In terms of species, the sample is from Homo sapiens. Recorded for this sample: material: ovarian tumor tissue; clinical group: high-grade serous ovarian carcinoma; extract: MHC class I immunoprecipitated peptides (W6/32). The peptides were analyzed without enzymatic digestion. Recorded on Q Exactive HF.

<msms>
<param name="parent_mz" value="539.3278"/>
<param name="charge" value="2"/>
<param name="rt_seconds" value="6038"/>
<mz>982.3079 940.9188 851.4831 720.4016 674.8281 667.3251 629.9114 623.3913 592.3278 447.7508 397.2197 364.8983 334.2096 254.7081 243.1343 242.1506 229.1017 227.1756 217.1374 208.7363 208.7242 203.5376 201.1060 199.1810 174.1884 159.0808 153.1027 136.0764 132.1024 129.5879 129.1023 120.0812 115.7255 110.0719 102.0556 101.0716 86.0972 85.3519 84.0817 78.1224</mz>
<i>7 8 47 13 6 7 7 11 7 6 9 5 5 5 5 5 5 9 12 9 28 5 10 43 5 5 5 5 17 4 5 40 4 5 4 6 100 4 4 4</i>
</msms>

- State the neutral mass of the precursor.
  Taking the proton mass 1.00728 off the m/z and then multiplying by 2 gives 1076.641 Da.

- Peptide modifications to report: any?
  Nope.

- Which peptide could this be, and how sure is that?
  LIPMIIHQL
ID confidence: 95%

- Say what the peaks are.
  - 86.10: immonium L/I
- 101.07: immonium Q
- 110.07: immonium H
- 132.10: y(1)+
- 199.18: a(2)+
- 201.11: internal PM-CO
- 227.18: b(2)+
- 229.10: internal PM
- 242.15: y(2)-H2O+
- 243.13: y(2)-NH3+
- 397.22: y(3)+
- 592.33: internal PMIIH
- 623.39: y(5)+
- 851.48: y(7)+

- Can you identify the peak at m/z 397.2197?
  m/z 397.2197, ion y(3)+, the last 3 residues (HQL), charge 1+.

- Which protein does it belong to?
  Importin subunit alpha-4 (KPNA3, O00505), residues 369 to 377.

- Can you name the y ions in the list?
  y1, y3, y5 and y7.

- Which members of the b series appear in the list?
  b2.